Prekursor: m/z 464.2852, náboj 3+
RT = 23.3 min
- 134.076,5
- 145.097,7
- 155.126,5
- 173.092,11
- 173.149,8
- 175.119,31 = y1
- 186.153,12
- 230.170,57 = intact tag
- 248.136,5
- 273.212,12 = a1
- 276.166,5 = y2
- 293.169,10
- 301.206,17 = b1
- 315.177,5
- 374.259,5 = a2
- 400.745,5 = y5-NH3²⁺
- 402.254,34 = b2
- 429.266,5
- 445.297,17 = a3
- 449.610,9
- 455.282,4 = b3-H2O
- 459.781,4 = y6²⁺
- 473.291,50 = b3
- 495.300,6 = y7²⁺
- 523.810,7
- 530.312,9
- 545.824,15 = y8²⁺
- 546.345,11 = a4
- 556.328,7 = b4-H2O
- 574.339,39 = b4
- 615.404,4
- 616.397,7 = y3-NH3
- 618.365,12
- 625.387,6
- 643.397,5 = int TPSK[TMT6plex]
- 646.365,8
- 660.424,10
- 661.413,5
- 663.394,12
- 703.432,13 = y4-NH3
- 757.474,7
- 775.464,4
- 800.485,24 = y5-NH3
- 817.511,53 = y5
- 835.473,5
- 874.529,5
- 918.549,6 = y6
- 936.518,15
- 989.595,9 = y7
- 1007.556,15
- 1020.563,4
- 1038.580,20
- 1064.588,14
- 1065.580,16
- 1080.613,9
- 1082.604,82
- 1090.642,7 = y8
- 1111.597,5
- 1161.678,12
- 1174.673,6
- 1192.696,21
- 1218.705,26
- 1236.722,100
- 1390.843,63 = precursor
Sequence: [TMT6plex]-ATATPSK[TMT6plex]TR
Confidence: 99%
Formula: C54[13C]8H109N15[15N]2O18
Calculated monoisotopic mass: 1389.8346 Da
Precursor mass error: -0.6 ppm
Intensity explained: 49%
Backbone bonds with an ion: 6 of 8
Source protein: Mucin-5B (MUC5B, Q9HC84)
Taxon: Homo sapiens
Measured neutral mass: 1389.834 Da
Stretches of unproven order: P5-K7

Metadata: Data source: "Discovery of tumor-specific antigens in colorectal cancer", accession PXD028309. The biological material was derived from Homo sapiens. Recorded for this sample: material: colon tissue (tumor and matched normal adjacent tissue); clinical group: colorectal cancer patient; extract: MHC class I immunoprecipitation (W6/32); tmt channels: normal adjacent tissue (126) and tumor (127N). For digestion, trypsin was used. Run on Orbitrap Exploris 480.